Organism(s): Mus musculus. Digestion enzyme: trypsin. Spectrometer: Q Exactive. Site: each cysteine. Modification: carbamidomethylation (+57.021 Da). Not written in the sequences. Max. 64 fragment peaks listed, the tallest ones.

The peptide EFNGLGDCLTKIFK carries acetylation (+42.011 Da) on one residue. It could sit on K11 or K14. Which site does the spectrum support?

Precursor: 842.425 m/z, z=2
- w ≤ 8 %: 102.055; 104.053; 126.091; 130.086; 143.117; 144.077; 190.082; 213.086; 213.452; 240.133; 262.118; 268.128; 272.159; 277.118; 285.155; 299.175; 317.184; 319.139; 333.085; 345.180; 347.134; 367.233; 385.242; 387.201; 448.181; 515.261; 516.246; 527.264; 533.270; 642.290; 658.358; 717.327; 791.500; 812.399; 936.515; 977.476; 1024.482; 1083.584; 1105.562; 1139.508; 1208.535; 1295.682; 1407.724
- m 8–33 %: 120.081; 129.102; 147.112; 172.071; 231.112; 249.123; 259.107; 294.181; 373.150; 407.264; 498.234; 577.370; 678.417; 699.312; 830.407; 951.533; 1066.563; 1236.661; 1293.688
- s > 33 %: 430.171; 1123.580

The ions y1+ at 147.112, y2+ at 294.181 and y3+ at 407.264 fit K11 and not K14. The answer is K11, corresponding to EFNGLGDCLTK(+42.01)IFK.

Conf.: confident, 99%
Assigned peaks:
102.055: a1+
120.081: Imm-F
126.091: Imm-K(ac)-NH3
129.102: y1-H2O+
130.086: y1-NH3+
143.117: Imm-K(ac)
144.077: int NG-CO
147.112: y1+
172.071: int NG
249.123: a2+
259.107: b2-H2O+
262.118: int FN
272.159: int TK(+42.01)
277.118: b2+
285.155: int NGL
294.181: y2+
319.139: int FNG
333.085: int GDC
367.233: int LTK(+42.01)-H2O
373.150: b3-H2O+
385.242: int LTK(+42.01)
407.264: y3+
430.171: b4-H2O+
448.181: b4+
577.370: y4+
678.417: y5+
791.500: y6+
951.533: y7+
1066.563: y8+
1105.562: y9-H2O+
1123.580: y9+
1236.661: y10+
1293.688: y11+
1407.724: y12+